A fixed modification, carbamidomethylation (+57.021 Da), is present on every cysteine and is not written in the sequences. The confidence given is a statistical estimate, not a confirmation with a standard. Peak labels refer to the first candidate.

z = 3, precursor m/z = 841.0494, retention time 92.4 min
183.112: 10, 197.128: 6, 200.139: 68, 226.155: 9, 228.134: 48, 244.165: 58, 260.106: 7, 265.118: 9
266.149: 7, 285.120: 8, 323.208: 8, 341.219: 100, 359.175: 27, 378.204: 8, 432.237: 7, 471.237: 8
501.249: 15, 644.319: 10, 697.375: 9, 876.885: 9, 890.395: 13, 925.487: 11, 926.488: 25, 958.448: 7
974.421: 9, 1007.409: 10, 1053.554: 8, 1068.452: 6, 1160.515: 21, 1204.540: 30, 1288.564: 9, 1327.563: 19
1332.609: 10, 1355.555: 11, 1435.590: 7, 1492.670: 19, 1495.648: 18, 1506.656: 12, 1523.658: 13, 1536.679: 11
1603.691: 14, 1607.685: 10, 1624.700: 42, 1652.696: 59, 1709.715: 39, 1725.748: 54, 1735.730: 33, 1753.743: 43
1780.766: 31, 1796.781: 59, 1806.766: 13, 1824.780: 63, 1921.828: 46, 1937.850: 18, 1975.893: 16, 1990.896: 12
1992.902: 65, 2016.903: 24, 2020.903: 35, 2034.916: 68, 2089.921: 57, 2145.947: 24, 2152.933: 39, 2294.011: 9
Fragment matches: int(PV) = 197.128, a2 = 200.139, y2-H2O = 226.155, b2 = 228.134, y2 = 244.165, int(MQ) = 260.106, y3-H2O = 323.208, y3 = 341.219, b3 = 359.175, y4 = 501.249, y6 = 697.375, y17^2+ = 890.395, y11 = 1204.540, y13 = 1332.609, y15 = 1536.679, a16 = 1624.700, b16 = 1652.696, a17 = 1725.748, b17-H2O = 1735.730, b17 = 1753.743, a18 = 1796.781, b18-H2O = 1806.766, b18 = 1824.780, b19 = 1921.828, y19 = 1937.850, a20 = 1992.902, y20-H2O = 2016.903, b20 = 2020.903, y20 = 2034.916, y21-NH3 = 2145.947, y22 = 2294.011
Rank 1: NLMQPSAGWGFGAPAETAPVCPPK + a calcium ion in place of two protons (+37.947 Da) (site open)
Match confidence: very likely, 90%
Competing matches: -
Protein: Uncharacterized protein (g.33576, A0A1B6GL70)

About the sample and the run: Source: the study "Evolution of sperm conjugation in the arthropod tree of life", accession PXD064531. Conditions of this sample: organism: Cuerna striata; material: spermatostyles (pooled from several males); extract: SDS-PAGE gel slice, in-gel tryptic digest; fraction: gel slice 2. Protein cleavage by trypsin. MS/MS acquired on Orbitrap Fusion Lumos.